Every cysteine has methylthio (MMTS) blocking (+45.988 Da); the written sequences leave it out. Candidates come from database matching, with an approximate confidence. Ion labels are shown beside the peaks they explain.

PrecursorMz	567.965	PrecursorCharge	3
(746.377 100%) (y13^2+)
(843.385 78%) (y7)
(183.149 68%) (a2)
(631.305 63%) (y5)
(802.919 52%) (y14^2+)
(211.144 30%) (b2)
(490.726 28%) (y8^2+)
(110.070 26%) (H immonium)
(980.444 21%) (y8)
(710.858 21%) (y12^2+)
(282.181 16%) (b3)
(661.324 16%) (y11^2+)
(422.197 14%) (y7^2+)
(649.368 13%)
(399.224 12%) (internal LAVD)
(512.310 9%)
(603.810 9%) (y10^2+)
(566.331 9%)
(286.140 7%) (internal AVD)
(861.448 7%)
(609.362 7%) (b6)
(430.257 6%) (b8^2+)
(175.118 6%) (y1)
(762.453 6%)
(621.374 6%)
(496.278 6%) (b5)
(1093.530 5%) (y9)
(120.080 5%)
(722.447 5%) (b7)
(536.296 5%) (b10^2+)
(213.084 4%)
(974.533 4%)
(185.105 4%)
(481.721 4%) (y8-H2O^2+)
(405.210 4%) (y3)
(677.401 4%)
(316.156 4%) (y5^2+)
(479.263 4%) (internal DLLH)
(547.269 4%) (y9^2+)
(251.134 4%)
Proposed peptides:
- PLAVDLLHPDPETER 99%
PTMs: none | Chemical formula: C75H120N20O25 | Share of listed intensity explained: 89% | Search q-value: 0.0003 | Observed mass: 1700.873 Da | Order not fixed by the main ion series: P9-D10, P11-E12, T13-E14

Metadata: Species sampled: Heligmosomoides polygyrus bakeri. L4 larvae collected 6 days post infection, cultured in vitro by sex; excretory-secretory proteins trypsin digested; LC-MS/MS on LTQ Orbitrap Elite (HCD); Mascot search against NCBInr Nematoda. Conditions of this sample: material: excretory-secretory products; time: L4 stage (6 days post infection). Digested with trypsin. MS instrument: LTQ Orbitrap Elite.